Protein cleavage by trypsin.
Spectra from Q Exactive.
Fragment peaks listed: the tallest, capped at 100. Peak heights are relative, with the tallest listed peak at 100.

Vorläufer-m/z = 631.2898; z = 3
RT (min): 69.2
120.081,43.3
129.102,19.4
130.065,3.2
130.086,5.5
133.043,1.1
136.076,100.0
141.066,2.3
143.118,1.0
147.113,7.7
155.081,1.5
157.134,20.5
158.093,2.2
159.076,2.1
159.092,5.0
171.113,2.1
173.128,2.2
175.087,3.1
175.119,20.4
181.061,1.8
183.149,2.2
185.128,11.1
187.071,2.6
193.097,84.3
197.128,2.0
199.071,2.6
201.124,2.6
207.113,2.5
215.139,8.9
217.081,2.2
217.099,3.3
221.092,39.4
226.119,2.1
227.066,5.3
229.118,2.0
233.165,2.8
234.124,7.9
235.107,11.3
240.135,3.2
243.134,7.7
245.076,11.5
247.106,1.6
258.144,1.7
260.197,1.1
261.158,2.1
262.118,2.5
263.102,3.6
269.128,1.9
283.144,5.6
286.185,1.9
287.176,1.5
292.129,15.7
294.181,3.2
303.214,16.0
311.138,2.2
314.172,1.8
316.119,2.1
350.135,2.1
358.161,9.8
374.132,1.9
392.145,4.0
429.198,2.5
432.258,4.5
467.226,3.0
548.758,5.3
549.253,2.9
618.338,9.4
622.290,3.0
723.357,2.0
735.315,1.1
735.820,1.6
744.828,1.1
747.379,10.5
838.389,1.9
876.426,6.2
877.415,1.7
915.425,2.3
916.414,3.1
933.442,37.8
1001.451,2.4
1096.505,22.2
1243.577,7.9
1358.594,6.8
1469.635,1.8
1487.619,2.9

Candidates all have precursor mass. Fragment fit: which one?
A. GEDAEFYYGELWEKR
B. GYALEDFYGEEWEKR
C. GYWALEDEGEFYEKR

GYALEDFYGEEWEKR (B). Matched b and y ions: 5 for A, 15 for B and 4 for C.

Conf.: very high
Annotated peaks:
mz,ion
136.076,Imm-Y
193.097,a2
120.081,Imm-F
221.092,b2
933.442,y7
1096.505,y8
157.134,int(AL-CO)
175.119,y1
303.214,y2
292.129,b3
245.076,int(ED)
235.107,int(YA)
185.128,int(AL)
747.379,y5
358.161,int(LED)
618.338,y4
215.139,int(LE-CO)
1243.577,y9
243.134,int(LE)
1358.594,y10
876.426,y6
283.144,int(FY-CO)
227.066,int(ED-H2O)
548.758,y8++
159.092,Imm-W
432.258,y3
392.145,int(EDF)
263.102,int(DF)
240.135,int(EK-H2O)
916.414,y7-NH3
467.226,y7++
622.290,y9++
187.071,int(GE)
429.198,int(ALED)
207.113,int(YA-CO)
915.425,y7-H2O
311.138,int(FY)
217.081,int(ED-CO)
158.093,y1-NH3
159.076,int(GE-CO)
350.135,int(YGE)
374.132,int(EDF-H2O)
286.185,y2-NH3
314.172,int(ALE)
1469.635,y11-H2O
258.144,int(EK)
735.820,y11-NH3++
735.315,y11-H2O++